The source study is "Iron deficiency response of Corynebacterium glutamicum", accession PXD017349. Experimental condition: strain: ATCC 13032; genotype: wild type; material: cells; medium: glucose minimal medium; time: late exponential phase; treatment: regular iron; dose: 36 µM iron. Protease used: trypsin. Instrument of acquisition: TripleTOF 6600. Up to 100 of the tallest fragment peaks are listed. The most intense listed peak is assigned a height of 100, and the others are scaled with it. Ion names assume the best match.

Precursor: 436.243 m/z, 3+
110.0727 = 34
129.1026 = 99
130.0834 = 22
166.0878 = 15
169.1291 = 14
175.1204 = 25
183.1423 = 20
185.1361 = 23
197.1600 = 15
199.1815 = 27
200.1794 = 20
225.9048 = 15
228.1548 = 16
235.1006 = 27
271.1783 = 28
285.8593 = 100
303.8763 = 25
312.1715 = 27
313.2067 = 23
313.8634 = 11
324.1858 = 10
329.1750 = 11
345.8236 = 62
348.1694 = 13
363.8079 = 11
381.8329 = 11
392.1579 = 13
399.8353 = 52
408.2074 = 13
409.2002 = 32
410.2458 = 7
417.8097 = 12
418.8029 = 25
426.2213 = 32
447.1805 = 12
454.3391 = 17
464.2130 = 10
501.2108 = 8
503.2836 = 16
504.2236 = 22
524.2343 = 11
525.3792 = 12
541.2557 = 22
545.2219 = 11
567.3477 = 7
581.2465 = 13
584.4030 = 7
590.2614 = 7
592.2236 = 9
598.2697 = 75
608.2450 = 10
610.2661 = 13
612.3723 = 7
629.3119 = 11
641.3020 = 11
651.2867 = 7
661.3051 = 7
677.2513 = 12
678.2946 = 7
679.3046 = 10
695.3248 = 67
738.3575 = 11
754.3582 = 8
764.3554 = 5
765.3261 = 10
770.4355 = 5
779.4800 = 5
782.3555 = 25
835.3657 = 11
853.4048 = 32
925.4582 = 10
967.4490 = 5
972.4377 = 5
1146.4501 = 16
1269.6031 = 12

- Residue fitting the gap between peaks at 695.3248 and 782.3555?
  The interval measures 87.0307 and matches serine (S), residue mass 87.0320.

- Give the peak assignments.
  598.2697 y5, 695.3248 y6, 110.0727 imm H, 409.2002 y3-NH3, 426.2213 y3, 853.4048 y8, 175.1204 y1, 782.3555 y7, 541.2557 y4, 200.1794 a2, 454.3391 b4, 348.1694 y6(2+), 581.2465 y5-NH3, 525.3792 b5, 835.3657 y8-H2O, 524.2343 y4-NH3, 765.3261 y7-NH3, 678.2946 y6-NH3, 764.3554 y7-H2O

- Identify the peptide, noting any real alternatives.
  - KVLIASPGDNHR: 99%

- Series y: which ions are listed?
  y1, y3, y4, y5, y6, y7 and y8.

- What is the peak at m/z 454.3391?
  m/z 454.3391 is identified as b4, representing the first 4 residues (KVLI), charge 1+.

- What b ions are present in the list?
  b4 and b5.

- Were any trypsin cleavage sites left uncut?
  The count is 1, after K1.